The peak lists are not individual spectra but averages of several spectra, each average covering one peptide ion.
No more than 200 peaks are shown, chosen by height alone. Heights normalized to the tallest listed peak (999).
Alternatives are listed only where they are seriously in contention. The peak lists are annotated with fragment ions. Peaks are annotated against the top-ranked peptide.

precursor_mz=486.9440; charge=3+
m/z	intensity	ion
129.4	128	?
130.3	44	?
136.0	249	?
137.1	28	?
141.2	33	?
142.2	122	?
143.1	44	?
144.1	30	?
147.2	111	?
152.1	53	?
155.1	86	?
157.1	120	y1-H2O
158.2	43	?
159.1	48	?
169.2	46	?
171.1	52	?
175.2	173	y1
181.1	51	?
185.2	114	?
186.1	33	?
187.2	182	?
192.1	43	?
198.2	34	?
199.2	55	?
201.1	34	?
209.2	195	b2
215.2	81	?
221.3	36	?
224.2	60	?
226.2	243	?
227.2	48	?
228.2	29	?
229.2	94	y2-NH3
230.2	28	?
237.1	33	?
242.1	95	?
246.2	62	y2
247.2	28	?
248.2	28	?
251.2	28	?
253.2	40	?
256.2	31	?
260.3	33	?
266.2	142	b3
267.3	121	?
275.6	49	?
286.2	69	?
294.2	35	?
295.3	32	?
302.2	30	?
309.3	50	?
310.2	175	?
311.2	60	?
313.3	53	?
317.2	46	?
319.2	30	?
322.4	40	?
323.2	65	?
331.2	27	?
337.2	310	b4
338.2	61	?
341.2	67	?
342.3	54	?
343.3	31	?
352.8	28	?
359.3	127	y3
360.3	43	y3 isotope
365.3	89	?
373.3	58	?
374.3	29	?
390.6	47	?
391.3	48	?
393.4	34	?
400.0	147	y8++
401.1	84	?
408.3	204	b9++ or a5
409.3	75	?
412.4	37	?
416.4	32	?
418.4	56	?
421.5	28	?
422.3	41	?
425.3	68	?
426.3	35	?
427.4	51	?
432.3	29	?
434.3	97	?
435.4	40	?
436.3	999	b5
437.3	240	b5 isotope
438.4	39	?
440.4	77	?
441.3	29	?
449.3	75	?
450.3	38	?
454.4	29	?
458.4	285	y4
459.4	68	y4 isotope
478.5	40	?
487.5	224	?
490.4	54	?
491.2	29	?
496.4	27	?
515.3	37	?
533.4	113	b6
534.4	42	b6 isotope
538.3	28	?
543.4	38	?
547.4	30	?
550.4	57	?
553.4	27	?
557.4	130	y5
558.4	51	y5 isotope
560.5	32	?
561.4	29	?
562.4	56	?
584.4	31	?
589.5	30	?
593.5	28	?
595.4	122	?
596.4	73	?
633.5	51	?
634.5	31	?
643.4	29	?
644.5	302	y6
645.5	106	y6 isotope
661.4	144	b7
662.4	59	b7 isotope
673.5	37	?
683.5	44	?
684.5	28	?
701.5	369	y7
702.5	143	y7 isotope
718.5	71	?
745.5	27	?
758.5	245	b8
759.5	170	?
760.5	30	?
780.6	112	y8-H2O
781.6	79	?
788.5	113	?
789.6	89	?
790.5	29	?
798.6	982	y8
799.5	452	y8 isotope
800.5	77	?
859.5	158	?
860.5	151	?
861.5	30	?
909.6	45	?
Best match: AHGAVPQPGSVVIAR
Reliability: 99%
Mods: none
Monoisotopic mass: 1457.8103 Da
Intensity explained: 47%
Bond coverage: 13 of 14
Order taken from the database: A1-H2

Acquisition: This one is from Zea mays. Frag. method: HCD. Fragment tolerance: 0.5 m/z.